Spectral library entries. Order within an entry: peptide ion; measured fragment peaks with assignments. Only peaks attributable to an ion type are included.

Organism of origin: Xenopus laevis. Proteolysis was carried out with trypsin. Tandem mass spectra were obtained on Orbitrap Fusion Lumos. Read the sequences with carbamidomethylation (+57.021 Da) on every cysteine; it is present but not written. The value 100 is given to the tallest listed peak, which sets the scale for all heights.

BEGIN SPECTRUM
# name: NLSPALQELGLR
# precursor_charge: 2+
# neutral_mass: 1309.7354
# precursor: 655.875
No. | Product m/z | relative abundance | Ion
1 | 102.055 | 3 | imm E
2 | 141.102 | 4 | int PA-CO
3 | 157.097 | 3 | int SP-CO
4 | 169.097 | 10 | int PA
5 | 175.119 | 7 | y1
6 | 183.113 | 7 | int LS-H2O
7 | 185.092 | 4 | int SP
8 | 200.139 | 53 | a2
9 | 201.124 | 3 | int LS
10 | 211.108 | 12 | b2-NH3
11 | 228.134 | 71 | b2
12 | 238.119 | 6 | int SPA-H2O
13 | 242.151 | 2 | int LQ
14 | 256.130 | 8 | int SPA
15 | 282.181 | 2 | int PAL
16 | 297.156 | 4 | b3-H2O
17 | 298.141 | 5 | b3-NH3
18 | 315.166 | 16 | b3
19 | 345.224 | 4 | y3
20 | 458.308 | 7 | y4
21 | 498.796 | 27 | y9^2+
22 | 533.300 | 2 | y10-H2O^2+
23 | 542.313 | 10 | y10^2+
24 | 587.350 | 8 | y5
25 | 715.409 | 16 | y6
26 | 828.493 | 16 | y7
27 | 899.530 | 12 | y8
28 | 996.583 | 100 | y9
29 | 1083.613 | 42 | y10
END SPECTRUM
Match confidence: 0.99

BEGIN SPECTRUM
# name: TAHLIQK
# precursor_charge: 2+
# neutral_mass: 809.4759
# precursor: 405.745
No. | Product m/z | relative abundance | Ion
1 | 101.071 | 32 | imm Q
2 | 110.071 | 67 | imm H
3 | 129.102 | 92 | y1-H2O
4 | 130.086 | 40 | y1-NH3
5 | 145.097 | 100 | a2
6 | 147.112 | 50 | y1
7 | 173.092 | 25 | b2
8 | 209.102 | 16 | int AH
9 | 223.155 | 22 | int HL-CO
10 | 242.148 | 12 | int IQ
11 | 251.150 | 39 | int HL
12 | 257.160 | 12 | y2-H2O
13 | 258.144 | 26 | y2-NH3
14 | 275.171 | 19 | y2
15 | 292.139 | 8 | b3-H2O
16 | 310.151 | 77 | b3
17 | 319.703 | 56 | y5^2+
18 | 322.187 | 17 | int AHL
19 | 355.225 | 12 | y6^2+
20 | 364.234 | 21 | int HLI
21 | 388.255 | 29 | y3
22 | 423.235 | 56 | b4
23 | 492.295 | 18 | int HLIQ
24 | 501.341 | 38 | y4
25 | 536.320 | 18 | b5
26 | 638.396 | 25 | y5
END SPECTRUM
Match confidence: 0.99